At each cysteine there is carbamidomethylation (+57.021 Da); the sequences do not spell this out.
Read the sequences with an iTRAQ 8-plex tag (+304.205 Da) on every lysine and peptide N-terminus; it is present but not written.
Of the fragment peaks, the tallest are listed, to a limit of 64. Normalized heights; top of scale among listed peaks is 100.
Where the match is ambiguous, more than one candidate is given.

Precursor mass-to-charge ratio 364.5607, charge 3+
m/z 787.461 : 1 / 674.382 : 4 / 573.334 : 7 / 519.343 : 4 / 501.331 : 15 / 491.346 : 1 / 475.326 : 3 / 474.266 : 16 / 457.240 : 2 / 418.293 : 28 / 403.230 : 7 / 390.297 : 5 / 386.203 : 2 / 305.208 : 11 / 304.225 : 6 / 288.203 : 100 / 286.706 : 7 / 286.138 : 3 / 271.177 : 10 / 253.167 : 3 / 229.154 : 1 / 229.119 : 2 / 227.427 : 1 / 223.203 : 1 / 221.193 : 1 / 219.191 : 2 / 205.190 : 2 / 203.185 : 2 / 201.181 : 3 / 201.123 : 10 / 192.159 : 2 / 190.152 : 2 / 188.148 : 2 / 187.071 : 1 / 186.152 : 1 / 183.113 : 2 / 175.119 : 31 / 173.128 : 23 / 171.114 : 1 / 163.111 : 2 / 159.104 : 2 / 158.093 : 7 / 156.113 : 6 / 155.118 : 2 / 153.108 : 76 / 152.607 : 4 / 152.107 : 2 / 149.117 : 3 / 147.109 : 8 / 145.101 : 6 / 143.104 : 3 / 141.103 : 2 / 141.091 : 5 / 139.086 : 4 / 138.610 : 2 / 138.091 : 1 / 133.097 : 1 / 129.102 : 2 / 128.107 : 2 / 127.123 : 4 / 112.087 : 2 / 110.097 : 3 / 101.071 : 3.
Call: LTVADIR - 0.99
Mods: only the fixed ones
Formula: C41[13C]7H86N13[15N]O14
Mass error: -4.6 ppm
Explained intensity: 59%
Order not fixed by the main ion series: none
Assigned peaks:
288.203,y(2)
175.119,y(1)
418.293,b(1)
173.128,int(TV-CO)
474.266,y(4)
501.331,b(2)-H2O
271.177,y(2)-NH3
201.123,int(TV)
573.334,y(5)
158.093,y(1)-NH3
403.230,y(3)
390.297,a(1)
674.382,y(6)
519.343,b(2)
286.138,int(VAD)
386.203,y(3)-NH3
183.113,int(TV-H2O)
112.087,imm R-NH3
457.240,y(4)-NH3
229.119,int(DI)
171.114,int(VA)
187.071,int(AD)
491.346,a(2)

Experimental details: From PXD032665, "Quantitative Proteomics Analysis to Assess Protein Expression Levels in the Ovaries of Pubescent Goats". organism=Capra hircus. Sample details: strain: Anhui white goat; material: ovary; itraq mix: prepubertal and pubertal ovaries. Enzyme used for proteolysis: trypsin. The instrument used was Q Exactive HF.